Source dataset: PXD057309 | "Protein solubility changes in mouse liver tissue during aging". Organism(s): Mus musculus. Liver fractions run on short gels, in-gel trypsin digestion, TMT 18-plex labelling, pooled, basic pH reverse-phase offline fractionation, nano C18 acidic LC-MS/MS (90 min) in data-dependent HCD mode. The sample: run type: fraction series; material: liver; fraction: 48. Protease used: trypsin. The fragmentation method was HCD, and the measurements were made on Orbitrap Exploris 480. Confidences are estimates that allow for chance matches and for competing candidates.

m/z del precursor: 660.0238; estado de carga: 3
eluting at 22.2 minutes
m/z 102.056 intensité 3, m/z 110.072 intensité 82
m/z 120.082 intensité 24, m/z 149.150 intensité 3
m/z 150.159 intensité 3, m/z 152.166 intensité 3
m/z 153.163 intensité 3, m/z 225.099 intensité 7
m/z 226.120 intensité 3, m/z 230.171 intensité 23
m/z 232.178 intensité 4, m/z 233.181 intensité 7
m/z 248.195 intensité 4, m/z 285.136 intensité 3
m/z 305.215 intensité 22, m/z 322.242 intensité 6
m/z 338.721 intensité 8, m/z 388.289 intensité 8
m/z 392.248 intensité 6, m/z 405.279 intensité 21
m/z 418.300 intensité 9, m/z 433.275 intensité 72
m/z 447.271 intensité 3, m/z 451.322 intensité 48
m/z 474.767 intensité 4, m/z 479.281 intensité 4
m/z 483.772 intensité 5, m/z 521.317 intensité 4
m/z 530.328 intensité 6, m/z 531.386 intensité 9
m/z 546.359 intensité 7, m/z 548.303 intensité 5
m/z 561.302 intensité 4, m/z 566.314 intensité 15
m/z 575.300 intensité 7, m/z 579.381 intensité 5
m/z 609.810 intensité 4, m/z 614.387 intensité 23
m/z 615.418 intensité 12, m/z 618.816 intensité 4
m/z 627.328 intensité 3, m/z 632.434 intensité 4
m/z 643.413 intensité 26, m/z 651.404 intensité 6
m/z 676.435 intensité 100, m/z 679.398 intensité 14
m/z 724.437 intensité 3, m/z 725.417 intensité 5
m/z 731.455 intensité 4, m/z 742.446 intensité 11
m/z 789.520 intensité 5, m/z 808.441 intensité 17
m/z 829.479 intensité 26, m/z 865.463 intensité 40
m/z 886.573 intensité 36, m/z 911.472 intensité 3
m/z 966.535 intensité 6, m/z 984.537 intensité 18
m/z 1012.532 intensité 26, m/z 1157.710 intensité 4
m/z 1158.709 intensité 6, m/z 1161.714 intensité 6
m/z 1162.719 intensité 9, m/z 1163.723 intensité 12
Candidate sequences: {"[TMTpro]-SSSLEGFHSQYK[TMTpro]": 0.99}
Mods: a TMTpro tag on the N-terminus and a TMTpro tag on K12
Molecular formula: C76[13C]14H138N18[15N]4O27
Monoisotopic mass: 1977.0453 Da
Precursor mass error: +2.2 ppm
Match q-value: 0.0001
Order not shown by the fragments: none
Ions assigned:
imm(E)	102.056
imm(H)	110.072
imm(F)	120.082
internal HS	225.099
internal FH	285.136
tag ion	305.215
b1	392.248
y1	451.322
y5-18^2	474.767
b2	479.281
y5^2	483.772
b3-18	548.303
b3	566.314
b8^2	575.300
b9-18^2	609.810
y2	614.387
b9^2	618.816
a4	651.404
b4	679.398
y3-18	724.437
y3-17	725.417
y3	742.446
b5	808.441
y4	829.479
b6	865.463
y5	966.535
a7	984.537
b7	1012.532